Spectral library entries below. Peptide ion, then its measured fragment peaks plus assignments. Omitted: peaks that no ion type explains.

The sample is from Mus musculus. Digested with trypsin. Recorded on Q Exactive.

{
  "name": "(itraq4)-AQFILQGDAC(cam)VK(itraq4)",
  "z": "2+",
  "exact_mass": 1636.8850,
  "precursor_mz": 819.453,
  "mz": [1034.541,921.463,904.432,793.399,717.444,621.351,604.358,576.362,550.311,532.303,491.274,463.279,390.283,344.205,316.209,291.214,216.145,188.150,145.108],
  "intensity": [17.5,10.0,17.0,24.4,8.1,46.2,36.4,10.3,22.9,9.5,85.5,42.9,27.9,53.0,8.2,100.0,12.8,9.2,53.4],
  "ion": ["y8","y7","y7-NH3","y6","b5","y4","b4","a4","y3","y3-H2O","b3","a3","y2","b2","a2","y1","b1","a1","intact tag"]
}
How sure: 0.99

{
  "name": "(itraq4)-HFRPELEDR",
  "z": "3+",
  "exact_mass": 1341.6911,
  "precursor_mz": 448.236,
  "mz": [1044.510,758.368,741.345,740.357,661.315,643.305,584.257,568.315,532.273,531.272,530.272,457.738,419.188,406.221,340.186,304.177,290.146,284.659,282.168,273.119,227.103,199.108,175.119,158.092,157.108,145.108,120.081,112.087,110.071,102.055],
  "intensity": [9.8,50.4,5.7,5.3,9.7,8.8,4.9,12.5,25.7,14.6,4.9,4.9,8.4,7.2,6.1,6.4,41.6,8.7,8.2,10.4,14.7,6.8,100.0,17.9,5.2,19.1,15.8,12.0,74.6,6.6],
  "ion": ["y8-NH3","y6","y6-NH3","y6-H2O","y5","y5-H2O","int(PELED)","b3-NH3","y4","y8^2+","int(FRPE)","y7^2+","y3","b5^2+","int(PEL)","int(FR)","y2","b3-NH3^2+","b1","y2-NH3","int(PE)","int(PE-CO)","y1","y1-NH3","y1-H2O","intact tag","imm. F","imm. R-NH3","imm. H","imm. E"]
}
How sure: 0.99